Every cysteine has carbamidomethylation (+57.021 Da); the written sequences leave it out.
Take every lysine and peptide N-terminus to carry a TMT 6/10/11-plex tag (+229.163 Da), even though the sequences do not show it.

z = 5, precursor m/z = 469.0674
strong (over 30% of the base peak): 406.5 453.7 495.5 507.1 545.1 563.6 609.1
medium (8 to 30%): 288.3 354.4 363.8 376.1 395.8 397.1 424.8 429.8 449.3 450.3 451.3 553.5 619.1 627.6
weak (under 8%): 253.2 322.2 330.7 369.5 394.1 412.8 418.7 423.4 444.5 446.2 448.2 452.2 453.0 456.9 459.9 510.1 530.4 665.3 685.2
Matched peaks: {"288.3": "y2", "376.1": "y9+++", "406.5": "b8+++", "429.8": "b5++", "450.3": "y7++", "507.1": "y8++", "545.1": "b7++", "563.6": "y9++", "609.1": "b8++", "627.6": "y10++"}
Proposed sequence: QHLHLMVQLLRPQDDIR
Confidence: favoured, 80%
Alternatives: anything else (outside chance, 20%)
Measured neutral mass: 2340.301 Da

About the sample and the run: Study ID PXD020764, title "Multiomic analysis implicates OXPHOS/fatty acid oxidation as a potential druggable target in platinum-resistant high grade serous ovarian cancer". This one is from Homo sapiens. Conditions of this sample: material: cells; health: high grade serous ovarian cancer; extract: acetyl-lysine peptide enrichment (acetylome); multiplexed conditions: cell line pairs (platinum-sensitive and resistant), carboplatin 8 h, 24 h or vehicle, plus bridge channel. The peptides result from digestion with trypsin. Acquisition details: instrument Orbitrap Fusion, fragmentation CID. Low-resolution MS/MS; allow 0.5 m/z on fragment masses.